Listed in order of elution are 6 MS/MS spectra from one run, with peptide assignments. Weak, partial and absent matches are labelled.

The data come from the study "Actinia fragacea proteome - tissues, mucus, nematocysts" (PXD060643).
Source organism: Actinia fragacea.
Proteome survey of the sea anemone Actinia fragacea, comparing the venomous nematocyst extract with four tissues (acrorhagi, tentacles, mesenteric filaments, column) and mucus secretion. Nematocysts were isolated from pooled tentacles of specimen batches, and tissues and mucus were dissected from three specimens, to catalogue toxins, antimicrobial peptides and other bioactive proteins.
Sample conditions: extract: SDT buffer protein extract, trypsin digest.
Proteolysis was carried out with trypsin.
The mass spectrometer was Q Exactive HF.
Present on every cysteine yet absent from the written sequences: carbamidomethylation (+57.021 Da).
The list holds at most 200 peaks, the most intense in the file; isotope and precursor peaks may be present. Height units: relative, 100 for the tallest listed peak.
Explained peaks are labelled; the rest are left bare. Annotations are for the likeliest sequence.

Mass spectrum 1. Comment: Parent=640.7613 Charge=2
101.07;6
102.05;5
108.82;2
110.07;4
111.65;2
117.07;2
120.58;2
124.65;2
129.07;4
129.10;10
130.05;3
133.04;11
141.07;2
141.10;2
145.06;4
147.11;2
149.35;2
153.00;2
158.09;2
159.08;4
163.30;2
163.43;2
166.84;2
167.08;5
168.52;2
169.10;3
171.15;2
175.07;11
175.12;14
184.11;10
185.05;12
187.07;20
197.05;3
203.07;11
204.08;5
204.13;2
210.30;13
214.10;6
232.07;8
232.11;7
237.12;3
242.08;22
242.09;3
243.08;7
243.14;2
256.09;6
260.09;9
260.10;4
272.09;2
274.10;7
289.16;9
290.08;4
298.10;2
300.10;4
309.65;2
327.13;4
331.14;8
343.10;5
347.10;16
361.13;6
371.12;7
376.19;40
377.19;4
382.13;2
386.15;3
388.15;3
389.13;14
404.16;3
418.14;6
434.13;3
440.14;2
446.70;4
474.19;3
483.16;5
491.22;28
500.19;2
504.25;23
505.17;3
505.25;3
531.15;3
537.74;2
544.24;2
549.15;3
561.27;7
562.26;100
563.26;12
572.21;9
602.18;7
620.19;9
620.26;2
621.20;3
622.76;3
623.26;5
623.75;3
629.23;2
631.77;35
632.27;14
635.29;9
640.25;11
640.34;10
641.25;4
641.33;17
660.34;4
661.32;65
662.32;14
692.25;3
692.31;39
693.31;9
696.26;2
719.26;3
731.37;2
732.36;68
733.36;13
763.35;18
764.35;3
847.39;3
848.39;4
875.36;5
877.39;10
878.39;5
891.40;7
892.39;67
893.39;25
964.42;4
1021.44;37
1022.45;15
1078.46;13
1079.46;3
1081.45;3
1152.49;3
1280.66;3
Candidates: none found
Observed mass: 1279.508 Da

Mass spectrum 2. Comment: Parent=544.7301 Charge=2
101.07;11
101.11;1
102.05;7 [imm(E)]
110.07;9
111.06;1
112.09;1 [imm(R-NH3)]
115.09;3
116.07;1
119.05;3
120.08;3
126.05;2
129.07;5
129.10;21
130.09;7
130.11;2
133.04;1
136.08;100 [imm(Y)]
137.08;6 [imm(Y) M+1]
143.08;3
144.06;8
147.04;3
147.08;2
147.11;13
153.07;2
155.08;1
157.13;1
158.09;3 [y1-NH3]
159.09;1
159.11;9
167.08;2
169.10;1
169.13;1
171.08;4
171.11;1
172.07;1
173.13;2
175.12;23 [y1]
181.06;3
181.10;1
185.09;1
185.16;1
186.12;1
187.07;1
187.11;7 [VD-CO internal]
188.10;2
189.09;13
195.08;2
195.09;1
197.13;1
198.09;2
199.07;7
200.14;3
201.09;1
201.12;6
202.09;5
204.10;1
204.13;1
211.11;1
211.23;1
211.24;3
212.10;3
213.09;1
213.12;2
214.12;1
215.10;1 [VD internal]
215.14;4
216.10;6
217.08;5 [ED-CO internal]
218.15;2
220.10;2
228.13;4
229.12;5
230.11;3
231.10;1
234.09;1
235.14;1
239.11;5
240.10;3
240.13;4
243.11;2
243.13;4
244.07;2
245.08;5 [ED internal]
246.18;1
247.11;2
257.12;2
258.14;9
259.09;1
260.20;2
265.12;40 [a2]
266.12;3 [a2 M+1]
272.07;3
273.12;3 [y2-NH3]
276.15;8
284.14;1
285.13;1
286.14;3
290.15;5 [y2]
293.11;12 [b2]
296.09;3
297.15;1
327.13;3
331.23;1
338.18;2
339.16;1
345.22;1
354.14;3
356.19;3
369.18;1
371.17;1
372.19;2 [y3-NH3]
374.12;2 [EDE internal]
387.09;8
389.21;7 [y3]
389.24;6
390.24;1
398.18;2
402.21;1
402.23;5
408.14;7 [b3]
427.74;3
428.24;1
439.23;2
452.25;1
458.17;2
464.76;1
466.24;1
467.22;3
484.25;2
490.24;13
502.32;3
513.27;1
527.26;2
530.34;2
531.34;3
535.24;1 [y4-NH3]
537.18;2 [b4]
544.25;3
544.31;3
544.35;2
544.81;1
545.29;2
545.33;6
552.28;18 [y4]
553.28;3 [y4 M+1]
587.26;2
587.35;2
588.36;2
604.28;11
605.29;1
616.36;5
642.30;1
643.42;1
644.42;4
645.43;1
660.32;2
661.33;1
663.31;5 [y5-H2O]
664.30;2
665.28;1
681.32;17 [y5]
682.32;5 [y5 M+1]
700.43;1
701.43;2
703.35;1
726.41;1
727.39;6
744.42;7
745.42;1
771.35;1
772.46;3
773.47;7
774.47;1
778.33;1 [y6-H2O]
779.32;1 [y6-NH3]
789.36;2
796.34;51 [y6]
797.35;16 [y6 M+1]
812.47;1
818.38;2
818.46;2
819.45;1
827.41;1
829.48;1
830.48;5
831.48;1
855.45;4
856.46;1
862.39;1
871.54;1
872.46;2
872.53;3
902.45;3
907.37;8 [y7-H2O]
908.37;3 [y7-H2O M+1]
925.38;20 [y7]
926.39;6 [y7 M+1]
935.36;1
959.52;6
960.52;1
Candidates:
- YEDEYVDR [very high]
Chemical formula: C47H65N11O19; Calculated mass: 1087.4458 Da; Bond coverage: 7 of 7; Observed mass: 1087.446 Da

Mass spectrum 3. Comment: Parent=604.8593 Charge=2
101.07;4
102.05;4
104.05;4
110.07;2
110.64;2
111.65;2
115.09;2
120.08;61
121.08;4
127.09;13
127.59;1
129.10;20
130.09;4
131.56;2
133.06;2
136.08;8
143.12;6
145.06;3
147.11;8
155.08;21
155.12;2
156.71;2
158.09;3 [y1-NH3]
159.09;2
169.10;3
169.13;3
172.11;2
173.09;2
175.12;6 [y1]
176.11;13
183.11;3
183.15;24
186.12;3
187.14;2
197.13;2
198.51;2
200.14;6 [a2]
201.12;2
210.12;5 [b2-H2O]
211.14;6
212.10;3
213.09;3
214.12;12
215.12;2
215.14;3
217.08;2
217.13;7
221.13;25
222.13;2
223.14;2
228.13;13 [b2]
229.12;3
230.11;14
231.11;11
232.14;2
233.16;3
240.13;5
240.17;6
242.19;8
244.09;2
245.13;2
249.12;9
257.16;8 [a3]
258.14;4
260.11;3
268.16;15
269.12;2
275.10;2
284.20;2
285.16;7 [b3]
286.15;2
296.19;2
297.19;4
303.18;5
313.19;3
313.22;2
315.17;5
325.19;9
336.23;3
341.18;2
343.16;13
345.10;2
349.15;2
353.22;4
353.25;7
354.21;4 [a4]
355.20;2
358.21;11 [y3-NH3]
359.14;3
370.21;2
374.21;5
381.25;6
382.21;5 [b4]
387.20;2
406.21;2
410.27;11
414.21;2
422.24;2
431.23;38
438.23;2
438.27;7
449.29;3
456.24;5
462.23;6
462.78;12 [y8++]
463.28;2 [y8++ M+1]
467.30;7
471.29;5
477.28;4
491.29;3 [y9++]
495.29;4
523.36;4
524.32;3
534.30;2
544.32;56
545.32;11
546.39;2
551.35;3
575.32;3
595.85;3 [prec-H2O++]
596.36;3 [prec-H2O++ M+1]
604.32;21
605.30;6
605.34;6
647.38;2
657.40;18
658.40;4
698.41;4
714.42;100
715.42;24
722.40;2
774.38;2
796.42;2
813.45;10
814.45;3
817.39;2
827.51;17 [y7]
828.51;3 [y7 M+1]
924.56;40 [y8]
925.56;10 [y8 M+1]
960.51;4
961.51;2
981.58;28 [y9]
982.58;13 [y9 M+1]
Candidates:
- NIGPNPLKLSR [very low]
Observed mass: 1207.704 Da

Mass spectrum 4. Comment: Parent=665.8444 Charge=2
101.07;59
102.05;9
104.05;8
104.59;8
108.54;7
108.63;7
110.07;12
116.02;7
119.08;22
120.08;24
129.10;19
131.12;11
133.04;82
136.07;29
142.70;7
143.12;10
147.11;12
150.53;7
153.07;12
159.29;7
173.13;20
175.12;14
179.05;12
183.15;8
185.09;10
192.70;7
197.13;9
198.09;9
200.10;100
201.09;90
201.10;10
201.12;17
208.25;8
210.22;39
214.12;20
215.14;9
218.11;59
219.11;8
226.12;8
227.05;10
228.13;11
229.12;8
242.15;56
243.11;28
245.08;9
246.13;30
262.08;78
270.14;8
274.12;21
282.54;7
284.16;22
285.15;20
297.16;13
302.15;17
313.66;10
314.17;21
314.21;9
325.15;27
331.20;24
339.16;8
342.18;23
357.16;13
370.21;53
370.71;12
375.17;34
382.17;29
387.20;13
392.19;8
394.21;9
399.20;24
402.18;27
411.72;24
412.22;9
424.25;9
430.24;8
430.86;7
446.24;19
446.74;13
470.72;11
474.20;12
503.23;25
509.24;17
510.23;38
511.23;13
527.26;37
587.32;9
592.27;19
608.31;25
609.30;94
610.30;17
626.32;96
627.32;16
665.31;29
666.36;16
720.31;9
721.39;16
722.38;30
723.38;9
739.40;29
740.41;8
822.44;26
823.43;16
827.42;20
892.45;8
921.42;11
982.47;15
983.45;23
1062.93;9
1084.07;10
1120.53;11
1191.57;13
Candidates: unknown
Observed mass: 1329.674 Da

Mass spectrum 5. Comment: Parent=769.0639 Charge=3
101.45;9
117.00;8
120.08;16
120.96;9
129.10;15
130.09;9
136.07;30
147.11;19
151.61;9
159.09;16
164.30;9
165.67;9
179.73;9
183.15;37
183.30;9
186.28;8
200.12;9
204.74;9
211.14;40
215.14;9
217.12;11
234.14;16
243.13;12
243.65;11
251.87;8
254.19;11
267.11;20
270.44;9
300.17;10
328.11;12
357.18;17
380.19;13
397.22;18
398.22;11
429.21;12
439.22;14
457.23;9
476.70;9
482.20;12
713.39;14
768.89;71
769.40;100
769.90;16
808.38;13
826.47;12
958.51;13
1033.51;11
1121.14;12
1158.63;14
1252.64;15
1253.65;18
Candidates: no reliable match
Observed mass: 2304.170 Da

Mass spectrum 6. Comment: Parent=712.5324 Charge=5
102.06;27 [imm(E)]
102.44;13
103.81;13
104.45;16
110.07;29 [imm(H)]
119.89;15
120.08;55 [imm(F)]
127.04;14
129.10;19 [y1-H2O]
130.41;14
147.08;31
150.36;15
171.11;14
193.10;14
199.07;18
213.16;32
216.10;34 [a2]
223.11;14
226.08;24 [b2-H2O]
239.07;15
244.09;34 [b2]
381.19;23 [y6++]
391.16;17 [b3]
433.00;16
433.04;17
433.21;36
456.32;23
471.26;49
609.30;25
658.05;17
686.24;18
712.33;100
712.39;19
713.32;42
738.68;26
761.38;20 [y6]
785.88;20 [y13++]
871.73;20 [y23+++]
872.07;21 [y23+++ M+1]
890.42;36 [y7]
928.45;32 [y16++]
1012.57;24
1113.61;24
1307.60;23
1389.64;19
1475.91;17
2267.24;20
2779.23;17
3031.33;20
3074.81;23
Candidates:
- NEFGTFLHPESSPEMGDIHVTETIEDIDRDK [low]
Observed mass: 3557.626 Da